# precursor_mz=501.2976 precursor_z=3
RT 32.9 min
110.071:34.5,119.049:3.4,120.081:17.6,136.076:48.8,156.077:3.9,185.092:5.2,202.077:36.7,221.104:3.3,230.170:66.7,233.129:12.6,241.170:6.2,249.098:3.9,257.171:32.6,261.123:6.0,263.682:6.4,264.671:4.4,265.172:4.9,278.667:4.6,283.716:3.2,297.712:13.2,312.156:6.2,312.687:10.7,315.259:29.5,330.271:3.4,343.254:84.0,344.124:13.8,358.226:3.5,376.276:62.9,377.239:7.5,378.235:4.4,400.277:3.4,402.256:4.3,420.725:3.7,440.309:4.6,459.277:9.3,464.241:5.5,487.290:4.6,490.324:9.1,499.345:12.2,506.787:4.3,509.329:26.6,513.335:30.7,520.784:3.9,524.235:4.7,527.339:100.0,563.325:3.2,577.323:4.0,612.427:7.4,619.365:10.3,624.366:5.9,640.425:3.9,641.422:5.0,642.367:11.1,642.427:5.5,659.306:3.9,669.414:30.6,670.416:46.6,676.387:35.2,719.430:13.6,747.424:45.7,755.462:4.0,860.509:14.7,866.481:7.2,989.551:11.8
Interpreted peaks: 376.276 y1 +K[TMT6plex], 513.335 y2 +H, 257.171 y2^2, 755.462 y4 +LE, 378.235 y4^2, 506.787 y7^2 +EGA, 563.325 y8^2 +L, 377.239 b1 +[TMT6plex]-F, 490.324 b2 +L, 619.365 b3 +E, 676.387 b4 +G, 747.424 b5 +A, 860.509 b6 +L, 989.551 b7 +E, 624.366 y3-H2O, 312.687 y3-H2O^2, 719.430 a5, 110.071 imm(H), 120.081 imm(F), 230.170 whole tag
Assignment: [TMT6plex]-FLEGALEHK[TMT6plex]
Confidence: firm
Lower-ranked matches: -
Calculated mass: 1500.8706 Da; Precursor mass error: +0.2 ppm; Peptide ends: one end was not made by the enzyme; Residues the ladder does not order: none

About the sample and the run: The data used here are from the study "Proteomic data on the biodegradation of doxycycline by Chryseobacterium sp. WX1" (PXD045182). This sample is of Chryseobacterium sp. P567 origin. Sample conditions: strain: WX1; material: cells; time: 24 h; medium: doxycycline degradation medium. The proteins were cleaved with trypsin. Fragment spectra were generated by HCD and measured on Orbitrap Exploris 480.